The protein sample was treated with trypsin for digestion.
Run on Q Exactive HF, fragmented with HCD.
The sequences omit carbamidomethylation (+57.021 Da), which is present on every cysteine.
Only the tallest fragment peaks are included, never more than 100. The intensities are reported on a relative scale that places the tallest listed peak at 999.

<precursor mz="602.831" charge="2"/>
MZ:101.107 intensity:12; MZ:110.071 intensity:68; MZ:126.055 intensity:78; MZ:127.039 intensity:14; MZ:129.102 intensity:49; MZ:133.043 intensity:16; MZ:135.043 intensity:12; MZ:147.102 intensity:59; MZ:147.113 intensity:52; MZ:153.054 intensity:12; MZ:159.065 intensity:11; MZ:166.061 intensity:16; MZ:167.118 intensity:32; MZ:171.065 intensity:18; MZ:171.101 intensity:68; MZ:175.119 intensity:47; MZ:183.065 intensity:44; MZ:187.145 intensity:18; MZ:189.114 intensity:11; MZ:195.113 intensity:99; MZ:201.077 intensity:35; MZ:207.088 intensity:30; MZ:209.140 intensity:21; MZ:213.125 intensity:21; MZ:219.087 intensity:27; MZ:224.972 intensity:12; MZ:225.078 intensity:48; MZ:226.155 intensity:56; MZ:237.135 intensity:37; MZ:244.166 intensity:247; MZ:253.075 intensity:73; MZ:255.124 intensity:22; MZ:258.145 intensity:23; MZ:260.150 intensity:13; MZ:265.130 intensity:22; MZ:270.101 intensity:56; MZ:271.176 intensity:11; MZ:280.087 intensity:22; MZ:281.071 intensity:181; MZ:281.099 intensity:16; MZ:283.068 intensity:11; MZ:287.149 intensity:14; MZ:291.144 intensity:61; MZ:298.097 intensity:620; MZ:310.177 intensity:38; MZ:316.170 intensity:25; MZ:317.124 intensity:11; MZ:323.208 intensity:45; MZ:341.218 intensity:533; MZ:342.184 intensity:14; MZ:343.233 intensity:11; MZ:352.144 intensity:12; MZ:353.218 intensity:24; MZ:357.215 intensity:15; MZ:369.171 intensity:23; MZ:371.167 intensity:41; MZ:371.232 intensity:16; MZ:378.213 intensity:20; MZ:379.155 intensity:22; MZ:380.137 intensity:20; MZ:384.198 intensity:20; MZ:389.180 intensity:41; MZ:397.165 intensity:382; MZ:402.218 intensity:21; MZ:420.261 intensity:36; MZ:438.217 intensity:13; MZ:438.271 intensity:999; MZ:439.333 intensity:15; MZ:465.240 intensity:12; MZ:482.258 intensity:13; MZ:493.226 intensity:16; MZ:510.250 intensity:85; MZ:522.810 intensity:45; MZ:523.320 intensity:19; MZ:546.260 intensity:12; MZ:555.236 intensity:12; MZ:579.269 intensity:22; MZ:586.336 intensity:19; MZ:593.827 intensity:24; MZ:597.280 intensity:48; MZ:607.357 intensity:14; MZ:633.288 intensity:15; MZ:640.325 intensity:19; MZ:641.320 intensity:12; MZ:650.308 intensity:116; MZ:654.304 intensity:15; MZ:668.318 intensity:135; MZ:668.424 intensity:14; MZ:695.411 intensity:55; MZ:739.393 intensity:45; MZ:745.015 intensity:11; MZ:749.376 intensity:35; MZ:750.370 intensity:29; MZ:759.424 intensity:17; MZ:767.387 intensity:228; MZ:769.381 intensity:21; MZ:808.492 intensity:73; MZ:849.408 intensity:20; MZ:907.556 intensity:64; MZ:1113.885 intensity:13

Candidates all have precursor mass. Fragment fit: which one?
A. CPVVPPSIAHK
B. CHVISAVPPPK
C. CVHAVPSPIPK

B, that is, CHVISAVPPPK. Count of matched b and y ions: 2 for A, 15 for B and 6 for C.

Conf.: confident
Labelled peaks:
101.11: K immonium
110.07: H immonium
129.10: y1-H2O
133.04: a1
147.11: y1
167.12: int(PP-CO)
195.11: int(PP)
209.14: int(HV-CO)
226.16: y2-H2O
237.14: int(HV)
244.17: y2
258.15: int(SAV)
270.10: a2
280.09: b2-H2O
298.10: b2
323.21: y3-H2O
341.22: y3
369.17: a3
379.16: b3-H2O
384.20: b7^2
397.17: b3
420.26: y4-H2O
438.27: y4
482.26: a4
510.25: b4
522.81: y10^2
579.27: b5-H2O
593.83: p-H2O^2
597.28: b5
640.33: a6
650.31: b6-H2O
668.32: b6
695.41: y7
739.39: a7
749.38: b7-H2O
767.39: b7
808.49: y8
907.56: y9